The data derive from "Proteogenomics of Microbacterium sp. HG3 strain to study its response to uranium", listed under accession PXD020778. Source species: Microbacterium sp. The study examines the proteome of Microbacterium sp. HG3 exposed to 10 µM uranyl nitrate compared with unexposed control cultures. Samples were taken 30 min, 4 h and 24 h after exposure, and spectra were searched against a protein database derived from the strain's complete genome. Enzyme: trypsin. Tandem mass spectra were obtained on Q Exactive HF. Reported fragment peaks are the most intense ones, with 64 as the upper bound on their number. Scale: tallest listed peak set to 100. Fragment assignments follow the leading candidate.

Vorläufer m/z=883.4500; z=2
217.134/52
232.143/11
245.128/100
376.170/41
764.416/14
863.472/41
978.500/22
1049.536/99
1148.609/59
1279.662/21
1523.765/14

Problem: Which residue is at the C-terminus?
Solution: R, arginine.

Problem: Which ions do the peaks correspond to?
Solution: 217.134 PF-CO internal | 232.143 y2 | 245.128 PF internal | 376.170 PFM internal | 764.416 y6 | 863.472 y7 | 978.500 y8 | 1049.536 y9 | 1148.609 y10 | 1279.662 y11 | 1523.765 y13

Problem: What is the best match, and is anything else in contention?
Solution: {"LEPFMVADVQLYQGR": "99%"}

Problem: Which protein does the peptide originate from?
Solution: DNA repair protein RecO (recO, A0ACD4BA17, Microbacterium maritypicum), residues 51 to 65.

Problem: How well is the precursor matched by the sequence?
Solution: From the calculated m/z, 883.4507, an error of -0.8 ppm follows.